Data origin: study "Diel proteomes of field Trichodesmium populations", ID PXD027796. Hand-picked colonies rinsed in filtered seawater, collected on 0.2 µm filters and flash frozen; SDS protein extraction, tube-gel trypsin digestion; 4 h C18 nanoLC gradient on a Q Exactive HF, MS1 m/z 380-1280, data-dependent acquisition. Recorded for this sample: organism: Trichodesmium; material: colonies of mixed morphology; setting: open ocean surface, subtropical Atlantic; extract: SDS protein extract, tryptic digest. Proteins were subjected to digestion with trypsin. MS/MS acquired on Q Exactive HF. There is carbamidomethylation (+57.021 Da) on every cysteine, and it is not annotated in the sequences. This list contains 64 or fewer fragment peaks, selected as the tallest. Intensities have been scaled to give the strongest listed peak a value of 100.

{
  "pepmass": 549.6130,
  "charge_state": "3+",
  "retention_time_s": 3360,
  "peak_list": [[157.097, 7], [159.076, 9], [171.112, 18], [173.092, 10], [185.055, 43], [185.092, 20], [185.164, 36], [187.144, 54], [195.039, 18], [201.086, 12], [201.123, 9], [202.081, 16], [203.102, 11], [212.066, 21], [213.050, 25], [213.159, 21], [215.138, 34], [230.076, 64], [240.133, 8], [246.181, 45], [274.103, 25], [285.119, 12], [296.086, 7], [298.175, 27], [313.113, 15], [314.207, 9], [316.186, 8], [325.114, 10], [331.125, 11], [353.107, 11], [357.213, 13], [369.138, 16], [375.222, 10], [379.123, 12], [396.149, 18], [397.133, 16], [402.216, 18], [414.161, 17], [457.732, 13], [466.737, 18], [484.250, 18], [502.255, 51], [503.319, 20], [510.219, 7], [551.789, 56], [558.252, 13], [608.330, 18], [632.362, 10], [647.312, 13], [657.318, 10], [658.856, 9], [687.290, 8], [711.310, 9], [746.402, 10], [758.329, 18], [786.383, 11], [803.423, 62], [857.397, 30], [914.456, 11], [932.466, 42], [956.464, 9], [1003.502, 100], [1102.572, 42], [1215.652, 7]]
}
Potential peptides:
1. DNTTIVAEGNEKEVK [99%]
PTMs: none | Chemical formula: C68H115N19O28 | Calculated mass: 1645.8159 Da | Precursor mass error: +0.8 ppm | Bonds covered: 12 of 14 | Measured neutral mass: 1645.817 Da | Order not shown by the fragments: D1-N2, V14-K15
Fragment ions: {"internal VA": 171.112, "internal AE-CO": 173.092, "internal TT-H2O": 185.092, "internal IV-CO": 185.164, "internal TI-CO": 187.144, "internal AE": 201.086, "a2+": 202.081, "internal TT": 203.102, "b2-H2O+": 212.066, "b2-NH3+": 213.050, "internal IV": 213.159, "internal TI": 215.138, "b2+": 230.076, "y2+": 246.181, "internal TTI-H2O": 298.175, "b3-H2O+": 313.113, "internal TIV": 314.207, "internal TTI": 316.186, "b3+": 331.125, "y3-H2O+": 357.213, "y3+": 375.222, "y7++": 402.216, "b4-H2O+": 414.161, "y8-H2O++": 457.732, "y8++": 466.737, "y9++": 502.255, "y4+": 503.319, "y10++": 551.789, "y11++": 608.330, "y5+": 632.362, "y12++": 658.856, "y6+": 746.402, "y7+": 803.423, "y8-H2O+": 914.456, "y8+": 932.466, "y9+": 1003.502, "y10+": 1102.572, "y11+": 1215.652}